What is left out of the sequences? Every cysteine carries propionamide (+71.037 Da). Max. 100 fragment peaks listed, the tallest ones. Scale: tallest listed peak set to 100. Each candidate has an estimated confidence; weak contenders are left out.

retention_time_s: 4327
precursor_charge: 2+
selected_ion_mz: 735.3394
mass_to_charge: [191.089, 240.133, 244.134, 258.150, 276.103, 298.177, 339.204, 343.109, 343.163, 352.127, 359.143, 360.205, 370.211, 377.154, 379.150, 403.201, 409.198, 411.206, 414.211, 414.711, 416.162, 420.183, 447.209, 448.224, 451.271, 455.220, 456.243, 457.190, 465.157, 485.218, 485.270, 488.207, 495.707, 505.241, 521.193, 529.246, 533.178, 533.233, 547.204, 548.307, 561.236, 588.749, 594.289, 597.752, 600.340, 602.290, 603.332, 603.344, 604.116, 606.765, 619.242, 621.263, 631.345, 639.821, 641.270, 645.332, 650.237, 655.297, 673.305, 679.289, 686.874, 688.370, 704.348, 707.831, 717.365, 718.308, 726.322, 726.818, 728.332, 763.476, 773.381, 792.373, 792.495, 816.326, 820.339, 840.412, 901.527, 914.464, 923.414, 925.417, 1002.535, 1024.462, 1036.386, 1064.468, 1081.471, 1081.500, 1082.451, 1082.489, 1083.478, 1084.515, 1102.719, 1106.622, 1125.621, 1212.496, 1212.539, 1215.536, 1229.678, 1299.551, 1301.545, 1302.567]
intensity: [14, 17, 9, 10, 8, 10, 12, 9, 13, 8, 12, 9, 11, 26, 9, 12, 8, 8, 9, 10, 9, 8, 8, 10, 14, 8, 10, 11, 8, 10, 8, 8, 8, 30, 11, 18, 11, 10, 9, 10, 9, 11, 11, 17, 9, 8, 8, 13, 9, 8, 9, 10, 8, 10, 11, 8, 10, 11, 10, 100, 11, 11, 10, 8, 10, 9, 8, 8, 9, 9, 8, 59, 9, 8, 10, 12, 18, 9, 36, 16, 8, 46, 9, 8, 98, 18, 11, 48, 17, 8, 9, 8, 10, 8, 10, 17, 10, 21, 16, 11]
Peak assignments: 448.224: y3 +WDK | 505.241: y4 +G | 679.289: y5 +C | 792.373: y6 +I | 923.414: y7 +M | 1024.462: y8 +T | 1081.471: y9 +G | 1212.539: y10 +M | 606.765: y10 2+ | 1299.551: y11 +S | 258.150: b3 +GLS | 1064.468: y9-NH3 | 597.752: y10-H2O 2+ | 641.270: y11-H2O 2+ | 240.133: b3-H2O | 529.246: b6-H2O | 773.381: b8-H2O | 726.322: prec-H2O 2+ | 726.818: prec-NH3 2+ | 276.103: internal SMG | 403.201: internal GTMI
Peptide: GLSMGTMICGWDK
Estimated confidence: 0.99
Modifications: only the fixed ones | Formula: C62H100N16O19S3 | Precursor mass error: +8.8 ppm | Bond coverage: 9 of 12 | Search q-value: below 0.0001 | Protein: Proteasome subunit beta type-5 (PSMB5, P28074) | Location: 153-165 | Organism: Homo sapiens | Residues whose order the peaks leave open: G1-L2, W11-K13

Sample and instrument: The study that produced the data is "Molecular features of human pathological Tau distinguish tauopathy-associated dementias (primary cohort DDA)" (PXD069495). The biological source of the sample is Homo sapiens. Conditions of this sample: material: cerebral cortex; clinical group: chronic traumatic encephalopathy; extract: sarkosyl-insoluble fraction. The protease here was trypsin. Run on timsTOF Pro.